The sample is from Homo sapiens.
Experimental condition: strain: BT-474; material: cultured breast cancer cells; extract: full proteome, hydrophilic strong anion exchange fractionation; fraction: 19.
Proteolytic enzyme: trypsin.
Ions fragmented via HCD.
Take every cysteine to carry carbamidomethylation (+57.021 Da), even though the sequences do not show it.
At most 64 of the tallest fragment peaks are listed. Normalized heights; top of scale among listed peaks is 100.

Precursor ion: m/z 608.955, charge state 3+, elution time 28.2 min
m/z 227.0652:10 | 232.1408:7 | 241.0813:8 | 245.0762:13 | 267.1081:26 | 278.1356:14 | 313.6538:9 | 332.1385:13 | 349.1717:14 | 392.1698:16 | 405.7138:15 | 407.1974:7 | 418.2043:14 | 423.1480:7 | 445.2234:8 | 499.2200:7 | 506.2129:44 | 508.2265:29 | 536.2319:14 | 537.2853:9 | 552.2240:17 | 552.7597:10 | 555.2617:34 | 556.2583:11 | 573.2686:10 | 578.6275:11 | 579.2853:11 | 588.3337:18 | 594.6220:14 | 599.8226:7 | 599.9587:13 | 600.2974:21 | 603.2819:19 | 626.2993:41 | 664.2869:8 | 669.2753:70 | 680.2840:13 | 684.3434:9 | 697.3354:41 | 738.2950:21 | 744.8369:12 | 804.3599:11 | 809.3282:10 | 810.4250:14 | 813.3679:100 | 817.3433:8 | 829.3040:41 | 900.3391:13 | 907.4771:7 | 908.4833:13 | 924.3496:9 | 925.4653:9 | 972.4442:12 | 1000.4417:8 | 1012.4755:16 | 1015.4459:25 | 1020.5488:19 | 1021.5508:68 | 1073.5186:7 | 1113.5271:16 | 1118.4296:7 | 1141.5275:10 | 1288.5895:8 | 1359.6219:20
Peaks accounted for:
y4++	278.1356
y5++	313.6538
y6++	349.1717
y7++	405.7138
y3+	418.2043
y4+	555.2617
y5+	626.2993
y6+	697.3354
y13++	744.8369
y14-H2O++	804.3599
y7+	810.4250
b6+	813.3679
b14-NH3++	817.3433
y9+	1012.4755
y10+	1141.5275
y11+	1288.5895
y12+	1359.6219
Peptide: (carb)-RHEAFESDLAAHQDR
Confidence: 0.90
Not ruled out: n/a
Explained intensity: 33%
Backbone bonds with an ion: 10 of 14